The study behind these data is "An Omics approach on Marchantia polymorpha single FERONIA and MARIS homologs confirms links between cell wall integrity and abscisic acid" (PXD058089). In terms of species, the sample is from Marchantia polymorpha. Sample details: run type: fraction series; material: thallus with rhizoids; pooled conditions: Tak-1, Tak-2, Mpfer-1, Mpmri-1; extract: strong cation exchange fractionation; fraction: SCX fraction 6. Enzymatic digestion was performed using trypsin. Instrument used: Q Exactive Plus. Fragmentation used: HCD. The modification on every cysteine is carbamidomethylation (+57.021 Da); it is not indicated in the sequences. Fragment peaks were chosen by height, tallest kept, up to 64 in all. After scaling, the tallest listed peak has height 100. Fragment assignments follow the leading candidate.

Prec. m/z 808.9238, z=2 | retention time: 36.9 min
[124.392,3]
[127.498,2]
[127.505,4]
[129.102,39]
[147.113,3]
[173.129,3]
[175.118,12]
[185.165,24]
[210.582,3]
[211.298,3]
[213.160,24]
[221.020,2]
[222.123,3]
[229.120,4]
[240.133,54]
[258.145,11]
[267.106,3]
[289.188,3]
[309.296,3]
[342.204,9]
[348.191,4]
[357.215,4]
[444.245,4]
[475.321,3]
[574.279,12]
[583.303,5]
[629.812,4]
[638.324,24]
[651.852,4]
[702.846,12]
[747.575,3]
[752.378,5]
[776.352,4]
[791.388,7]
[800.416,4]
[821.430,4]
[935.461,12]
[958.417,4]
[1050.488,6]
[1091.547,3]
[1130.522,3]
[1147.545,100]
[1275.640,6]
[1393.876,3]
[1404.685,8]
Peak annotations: 175.118 -> y1, 821.430 -> y6, 935.461 -> y7, 1050.488 -> y8, 1147.545 -> y9, 574.279 -> y9(2+), 1275.640 -> y10, 638.324 -> y10(2+), 1404.685 -> y11, 702.846 -> y11(2+), 752.378 -> y12(2+), 213.160 -> b2, 342.204 -> b3, 1130.522 -> y9-NH3, 629.812 -> y10-NH3(2+), 185.165 -> a2, 800.416 -> precursor-NH3(2+), 229.120 -> VE internal, 240.133 -> EK-H2O internal, 258.145 -> EK internal, 357.215 -> VEK internal
Peptide: IVEKPDNYNQIQR
Reliability: 0.99
Monoisotopic mass: 1615.8318 Da; Backbone bonds with an ion: 8 of 12; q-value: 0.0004; Protein: Light-independent protochlorophyllide reductase subunit N (chlN, P26156); Protein's organism: Marchantia polymorpha; Observed mass: 1615.833 Da